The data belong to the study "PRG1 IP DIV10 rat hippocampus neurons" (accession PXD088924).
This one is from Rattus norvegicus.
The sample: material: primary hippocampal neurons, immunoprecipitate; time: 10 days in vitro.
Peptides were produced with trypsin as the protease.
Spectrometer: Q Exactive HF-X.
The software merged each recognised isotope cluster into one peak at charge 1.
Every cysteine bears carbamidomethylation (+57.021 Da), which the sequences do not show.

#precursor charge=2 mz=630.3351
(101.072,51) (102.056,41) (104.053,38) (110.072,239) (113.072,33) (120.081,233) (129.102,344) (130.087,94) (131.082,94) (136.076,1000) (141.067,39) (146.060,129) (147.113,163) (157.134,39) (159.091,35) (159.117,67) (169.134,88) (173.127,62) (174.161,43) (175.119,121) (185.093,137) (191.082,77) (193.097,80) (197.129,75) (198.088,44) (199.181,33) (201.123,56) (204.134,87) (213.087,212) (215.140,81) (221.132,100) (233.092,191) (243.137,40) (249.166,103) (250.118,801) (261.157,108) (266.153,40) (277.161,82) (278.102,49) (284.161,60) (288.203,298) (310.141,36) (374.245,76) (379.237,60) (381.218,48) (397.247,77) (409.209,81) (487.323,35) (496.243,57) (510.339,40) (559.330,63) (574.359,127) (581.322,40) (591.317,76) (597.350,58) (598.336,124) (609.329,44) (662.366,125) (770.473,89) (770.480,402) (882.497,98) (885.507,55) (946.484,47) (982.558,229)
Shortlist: {"NYPDPVSIINK": "secure, 99%"}
Chemical formula: C57H90N14O18; Monoisotopic mass: 1258.6558 Da; Precursor error: -0.1 ppm; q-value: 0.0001; Species: Rattus norvegicus; Measured neutral mass: 1258.656 Da; Order taken from the database: N1-Y2, P5-V6
Identified fragments: 147.11 [y1], 261.16 [y2], 374.25 [y3], 487.32 [y4], 574.36 [y5], 770.48 [y7], 885.51 [y8], 982.56 [y9], 129.10 [y1-H2O], 130.09 [y1-NH3], 250.12 [a2], 266.15 [internal PVS-H2O], 284.16 [internal PVS], 310.14 [internal PDP], 397.25 [internal PVSI], 409.21 [internal PDPV], 496.24 [internal PDPVS], 609.33 [internal PDPVSI], 136.08 [Y immonium]